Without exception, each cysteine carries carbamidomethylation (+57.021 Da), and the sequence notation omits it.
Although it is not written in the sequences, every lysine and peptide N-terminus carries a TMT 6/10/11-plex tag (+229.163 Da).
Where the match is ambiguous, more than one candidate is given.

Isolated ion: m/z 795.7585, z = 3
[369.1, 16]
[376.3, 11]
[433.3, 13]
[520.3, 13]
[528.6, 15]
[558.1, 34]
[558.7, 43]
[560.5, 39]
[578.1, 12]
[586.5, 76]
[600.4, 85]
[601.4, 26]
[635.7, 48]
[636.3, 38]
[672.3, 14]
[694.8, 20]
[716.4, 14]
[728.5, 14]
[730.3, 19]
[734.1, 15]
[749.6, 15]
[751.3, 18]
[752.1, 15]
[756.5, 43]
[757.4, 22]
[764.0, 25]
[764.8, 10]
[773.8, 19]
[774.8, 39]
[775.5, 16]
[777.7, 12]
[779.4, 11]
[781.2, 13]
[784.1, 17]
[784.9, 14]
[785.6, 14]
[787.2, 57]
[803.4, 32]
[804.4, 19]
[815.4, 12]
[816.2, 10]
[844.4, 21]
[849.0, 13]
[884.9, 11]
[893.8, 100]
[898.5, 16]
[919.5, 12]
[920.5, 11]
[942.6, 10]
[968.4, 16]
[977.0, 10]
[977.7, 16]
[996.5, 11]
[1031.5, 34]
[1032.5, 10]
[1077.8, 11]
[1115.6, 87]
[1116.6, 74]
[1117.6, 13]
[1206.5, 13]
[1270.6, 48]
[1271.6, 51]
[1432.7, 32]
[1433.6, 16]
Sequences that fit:
1) MAQENPGVDVPVYGVPINTR | 90%
PTMs: only the fixed ones; Chemical formula: C102[13C]4H170N27[15N]O32S; Calculated mass: 2384.2361 Da; Mass error: +7.4 ppm; Matched intensity: 46%; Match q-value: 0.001; From protein: CDP-diacylglycerol--serine O-phosphatidyltransferase PssA (pssA, P23830); Taxon: Escherichia coli; Measured neutral mass: 2384.254 Da; Residues the ladder does not order: M1-A2, P6-V10, P11-V12, P16-R20
Ions assigned:
600.4,y5
756.5,y7
919.5,y8
1115.6,y10
558.7,y10++
849.0,y16++
977.7,y18++
560.5,b3
803.4,b5
1270.6,b10
635.7,b10++
734.1,b12++
815.4,b13++
844.4,b14++
893.8,b15++
601.4,y5 13C
757.4,y7 13C
804.4,b5 13C
1116.6,y10 13C

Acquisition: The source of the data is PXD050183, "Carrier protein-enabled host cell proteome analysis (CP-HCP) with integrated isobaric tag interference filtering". Organism(s): Escherichia coli. Sample conditions: strain: DH5-alpha; material: cell lysate digest; medium: LB broth. Peptides were produced with trypsin as the protease. The peptide ions were fragmented by CID; the mass spectrometer was Orbitrap Fusion. Fragment tolerance: 0.5 m/z.